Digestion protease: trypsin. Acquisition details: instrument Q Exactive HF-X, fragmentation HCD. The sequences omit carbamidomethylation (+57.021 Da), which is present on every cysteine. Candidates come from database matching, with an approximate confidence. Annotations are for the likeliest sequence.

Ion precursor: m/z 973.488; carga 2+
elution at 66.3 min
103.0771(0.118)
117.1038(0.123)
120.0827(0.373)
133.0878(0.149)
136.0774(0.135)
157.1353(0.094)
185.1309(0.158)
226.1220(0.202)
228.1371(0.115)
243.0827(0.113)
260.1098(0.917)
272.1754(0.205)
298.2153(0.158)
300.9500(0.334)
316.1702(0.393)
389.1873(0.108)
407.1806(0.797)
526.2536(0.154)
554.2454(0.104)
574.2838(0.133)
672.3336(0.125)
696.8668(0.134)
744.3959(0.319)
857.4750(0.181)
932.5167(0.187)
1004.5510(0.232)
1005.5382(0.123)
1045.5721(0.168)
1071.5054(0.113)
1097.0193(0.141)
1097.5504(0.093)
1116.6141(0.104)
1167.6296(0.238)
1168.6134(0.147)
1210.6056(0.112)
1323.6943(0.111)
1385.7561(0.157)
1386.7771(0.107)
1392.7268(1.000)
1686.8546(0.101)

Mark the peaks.
272.1754: y2 +PR | 574.2838: y5 +NGM | 744.3959: y7 +GL | 857.4750: y8 +L | 1004.5510: y9 +F | 1392.7268: y12 +PQY | 696.8668: y12(2+) | 1686.8546: y14 +FF | 260.1098: b2 +VC | 407.1806: b3 +F | 554.2454: b4 +F | 526.2536: a4 | 226.1220: internal-PQ | 228.1371: internal-LN | 389.1873: internal-PQY | 120.0827: Imm-F | 136.0774: Imm-Y

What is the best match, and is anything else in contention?
VCFFPQYFLGLNGMPR [high]

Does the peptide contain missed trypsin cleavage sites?
Count: 0.

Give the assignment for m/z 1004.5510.
It is y9 at m/z 1004.5510: the last 9 residues (FLGLNGMPR), charge 1+.